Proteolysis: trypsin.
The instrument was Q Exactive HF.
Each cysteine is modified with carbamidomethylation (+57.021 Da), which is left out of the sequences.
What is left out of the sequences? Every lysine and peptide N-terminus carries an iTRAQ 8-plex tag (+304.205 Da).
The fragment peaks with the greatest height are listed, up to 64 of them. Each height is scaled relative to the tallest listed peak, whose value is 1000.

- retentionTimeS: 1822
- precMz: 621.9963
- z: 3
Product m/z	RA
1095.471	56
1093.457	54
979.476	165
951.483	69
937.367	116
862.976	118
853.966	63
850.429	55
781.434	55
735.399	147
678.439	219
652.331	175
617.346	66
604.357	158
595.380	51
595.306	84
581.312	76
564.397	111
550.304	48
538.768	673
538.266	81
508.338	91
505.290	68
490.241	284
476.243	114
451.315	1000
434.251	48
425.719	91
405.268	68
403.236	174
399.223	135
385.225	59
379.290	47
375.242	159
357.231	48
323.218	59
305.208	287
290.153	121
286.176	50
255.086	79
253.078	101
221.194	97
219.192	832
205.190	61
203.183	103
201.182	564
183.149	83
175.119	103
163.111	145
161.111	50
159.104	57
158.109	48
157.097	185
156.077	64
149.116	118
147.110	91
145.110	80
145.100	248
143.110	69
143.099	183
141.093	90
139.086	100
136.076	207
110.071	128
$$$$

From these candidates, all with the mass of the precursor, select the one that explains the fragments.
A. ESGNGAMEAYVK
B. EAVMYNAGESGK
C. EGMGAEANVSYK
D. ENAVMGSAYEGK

Option B. b and y ions with a match: 3 for A, 7 for B, 2 for C and 3 for D.

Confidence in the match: high
Marked peaks: Y immonium 136.076; b1 434.251; y1 451.315; b2 505.290; y2 508.338; b3 604.357; b4 735.399; y5 781.434